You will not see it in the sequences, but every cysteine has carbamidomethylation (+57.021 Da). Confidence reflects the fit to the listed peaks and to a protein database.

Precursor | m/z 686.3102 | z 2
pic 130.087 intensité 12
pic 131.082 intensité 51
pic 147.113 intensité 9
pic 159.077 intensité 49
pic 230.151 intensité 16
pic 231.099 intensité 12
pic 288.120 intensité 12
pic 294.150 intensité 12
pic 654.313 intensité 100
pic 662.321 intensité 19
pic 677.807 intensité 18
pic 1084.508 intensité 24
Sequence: SAETEKEMATM(+15.99)K (likely, 65%); alternatively SAETEKEM(+15.99)ATMK (unlikely, 25%)
Same sequence; the site is what is uncertain.
Measured neutral mass: 1370.606 Da
Peak identities under the best match: prec-CH4SO^2 (654.31); a2 (131.08); b2 (159.08); y9 (1084.51); y6-CH4SO (662.32); y2-CH4SO (230.15); y2 (294.15); internal ET (231.10); b3 (288.12); y1-NH3 (130.09); y1 (147.11)

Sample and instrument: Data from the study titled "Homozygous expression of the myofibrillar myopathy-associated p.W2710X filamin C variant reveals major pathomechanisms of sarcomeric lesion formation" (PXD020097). The analysed material came from Mus musculus. Recorded for this sample: material: soleus muscle fiber sarcoplasm, laser-microdissected; extract: tryptic digest. The digestion used trypsin. MS used: Q Exactive.